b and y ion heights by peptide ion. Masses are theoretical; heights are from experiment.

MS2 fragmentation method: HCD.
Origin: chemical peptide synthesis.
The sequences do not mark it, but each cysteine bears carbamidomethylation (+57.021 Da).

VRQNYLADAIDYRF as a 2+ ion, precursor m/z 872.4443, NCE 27
485.251 100 y(3)
784.399 25 y(6)
789.905 14 b(13)++
960.490 28 b(8)
1259.638 53 b(11)

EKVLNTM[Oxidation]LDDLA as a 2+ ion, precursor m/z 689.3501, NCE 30
203.139 27 y(2)
258.145 11 b(2)
357.213 19 b(3)
416.715 5 b(7)++
470.297 23 b(4)
530.771 4 b(9)++
546.277 4 y(5)
584.340 8 b(5)
588.284 15 b(10)++
685.388 6 b(6)
832.423 13 b(7)
945.507 5 b(8)
1060.534 16 b(9)
1175.561 100 b(10)
1288.645 4 b(11)

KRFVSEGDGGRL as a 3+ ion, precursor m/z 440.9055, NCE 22
132.102 3 y(1)
259.140 31 y(5)++
266.174 6 b(4)++
285.203 2 b(2)
287.651 27 y(6)++
309.690 6 b(5)++
345.224 9 y(3)
352.172 3 y(7)++
374.211 47 b(6)++
395.688 5 y(8)++
402.246 64 y(4)
402.722 28 b(7)++
460.235 61 b(8)++
488.746 2 b(9)++
517.273 51 y(5)
518.757 2 y(10)++
531.340 15 b(4)
574.294 100 y(6)
595.307 2 b(11)++
596.807 13 y(11)++
618.372 9 b(5)
703.337 13 y(7)
747.415 20 b(6)
790.369 9 y(8)
804.436 10 b(7)

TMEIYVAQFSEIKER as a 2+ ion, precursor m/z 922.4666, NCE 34
175.119 13 y(1)
233.095 44 b(2)
304.162 4 y(2)
362.138 79 b(3)
432.257 8 y(3)
475.222 21 b(4)
545.341 5 y(4)
638.285 4 b(5)
737.354 3 b(6)
761.415 19 y(6)
908.484 31 y(7)
1036.542 30 y(8)
1107.579 100 y(9)
1206.648 51 y(10)
1369.711 53 y(11)
1482.795 11 y(12)

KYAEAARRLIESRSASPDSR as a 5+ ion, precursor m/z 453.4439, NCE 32
175.119 6 y(1)
237.619 8 y(4)++
262.151 100 y(2)
377.178 5 y(3)
474.231 9 y(4)
481.736 10 y(9)++
546.257 3 y(10)++
561.263 2 y(5)
591.322 1 y(16)+++
602.799 1 y(11)++
632.300 1 y(6)
634.336 2 y(17)+++
658.016 3 y(18)+++
659.341 2 y(12)++
719.332 2 y(7)

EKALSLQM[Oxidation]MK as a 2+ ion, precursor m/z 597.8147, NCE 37
147.113 27 y(1)
258.145 38 b(2)
278.153 25 y(2)
329.182 100 b(3)
425.189 64 y(3)
442.266 16 b(4)
529.298 4 b(5)
533.293 11 y(9)++
553.247 27 y(4)
666.331 32 y(5)
753.363 86 y(6)
770.441 2 b(7)
866.447 46 y(7)
937.485 55 y(8)

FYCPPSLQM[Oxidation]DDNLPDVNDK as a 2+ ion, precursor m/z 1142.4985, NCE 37
147.113 16 y(1)
262.140 26 y(2)
311.139 23 b(2)
376.183 50 y(3)
471.170 15 b(3)
475.251 34 y(4)
568.222 2 b(4)
590.278 9 y(5)
687.331 100 y(6)
800.415 11 y(7)
907.417 5 y(16)++
914.458 9 y(8)
1029.485 7 y(9)
1144.512 6 y(10)
1291.547 2 y(11)

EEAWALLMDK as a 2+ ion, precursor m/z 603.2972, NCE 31
147.113 6 y(1)
259.092 22 b(2)
262.140 22 y(2)
330.130 9 b(3)
393.180 32 y(3)
438.736 4 y(7)++
506.264 38 y(4)
516.209 2 b(4)
587.246 2 b(5)
619.348 43 y(5)
690.385 100 y(6)
876.465 38 y(7)
947.502 40 y(8)
1076.544 2 y(9)

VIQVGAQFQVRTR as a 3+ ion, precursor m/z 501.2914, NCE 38
175.119 22 y(1)
213.160 18 b(2)
276.167 9 y(2)
330.201 1 y(5)++
341.218 12 b(3)
403.735 13 y(6)++
432.268 1 y(3)
467.764 13 y(7)++
503.283 16 y(8)++
531.336 3 y(4)
531.794 100 y(9)++
581.328 77 y(10)++
645.357 80 y(11)++
659.395 4 y(5)
701.899 9 y(12)++
806.463 7 y(6)
934.522 3 y(7)
1005.559 3 y(8)
1062.580 8 y(9)